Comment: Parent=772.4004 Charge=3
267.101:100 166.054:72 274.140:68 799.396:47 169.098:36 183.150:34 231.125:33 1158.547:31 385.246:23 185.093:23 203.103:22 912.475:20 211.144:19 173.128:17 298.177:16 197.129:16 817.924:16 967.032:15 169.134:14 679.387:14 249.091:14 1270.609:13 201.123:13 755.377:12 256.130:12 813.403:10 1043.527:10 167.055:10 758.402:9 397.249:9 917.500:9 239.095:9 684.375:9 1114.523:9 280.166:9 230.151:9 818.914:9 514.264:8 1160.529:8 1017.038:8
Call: TPRVTEDLMDTKKHPVTVTM[+15.9949], 90%
Elemental formula: C98H167N27O33S2
Monoisotopic mass: 2314.1661 Da
Precursor error: +5.7 ppm
Bond coverage: 8 of 19
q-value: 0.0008
From protein: Uncharacterized protein (NITMOv2_1266, A0A0K2G9Z6)
Stretches of unproven order: T1-E6, T11-K13, H14-V18
Fragment assignments: y1 (166.054) | y2 (267.101) | b6 (684.375) | b7 (799.396) | b8 (912.475) | b9 (1043.527) | b10 (1158.547) | b13^2 (758.402) | y2-64 (203.103) | y2-18 (249.091) | b14-18^2 (817.924) | internal-PVT-18 (280.166) | internal-PVT (298.177) | internal-PVTV (397.249) | y1 M+1 (167.055)

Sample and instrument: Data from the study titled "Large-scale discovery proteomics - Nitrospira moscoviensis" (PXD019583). The origin of the sample is Nitrospira moscoviensis. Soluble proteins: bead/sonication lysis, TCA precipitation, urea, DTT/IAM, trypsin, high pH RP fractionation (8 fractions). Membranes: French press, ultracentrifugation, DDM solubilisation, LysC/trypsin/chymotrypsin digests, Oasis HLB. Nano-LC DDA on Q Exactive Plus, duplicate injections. Sample details: strain: M-1; genome: NZ_CP011801.1; material: cells; medium: NOB mineral salts medium with nitrite; setting: membrane bioreactor, steady state; extract: membrane protein fraction (DDM solubilised). Protein cleavage by chymotrypsin.